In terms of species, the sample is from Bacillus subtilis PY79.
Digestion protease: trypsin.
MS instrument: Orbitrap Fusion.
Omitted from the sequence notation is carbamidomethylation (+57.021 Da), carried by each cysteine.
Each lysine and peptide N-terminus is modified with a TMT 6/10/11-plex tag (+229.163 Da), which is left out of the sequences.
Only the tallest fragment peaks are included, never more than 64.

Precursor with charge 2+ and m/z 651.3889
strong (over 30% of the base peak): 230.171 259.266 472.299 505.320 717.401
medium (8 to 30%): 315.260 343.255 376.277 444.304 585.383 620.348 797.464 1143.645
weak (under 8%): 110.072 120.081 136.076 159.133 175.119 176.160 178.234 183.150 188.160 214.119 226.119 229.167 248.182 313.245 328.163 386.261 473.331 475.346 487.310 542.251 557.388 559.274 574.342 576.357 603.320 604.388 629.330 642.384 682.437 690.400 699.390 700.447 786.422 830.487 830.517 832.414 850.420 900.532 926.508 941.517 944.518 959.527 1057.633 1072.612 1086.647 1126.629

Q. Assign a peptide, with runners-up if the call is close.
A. LEIPN[Deamidated]EK, probability 0.99

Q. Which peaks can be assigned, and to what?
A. {"y1": 376.277, "y2": 505.320, "y3": 620.348, "y4": 717.401, "y5": 830.487, "y6": 959.527, "b1": 343.255, "b2": 472.299, "b3": 585.383, "b4": 682.437, "b5": 797.464, "b6": 926.508, "y2-H2O": 487.310, "y3-NH3": 603.320, "y4-H2O": 699.390, "y6-H2O": 941.517, "a1": 315.260, "a2": 444.304, "a3": 557.388, "precursor-H2O(2+)": 642.384, "tag ion": 230.171}

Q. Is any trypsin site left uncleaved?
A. Missed cleavages: none.

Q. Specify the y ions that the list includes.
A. y1, y2, y3, y4, y5 and y6.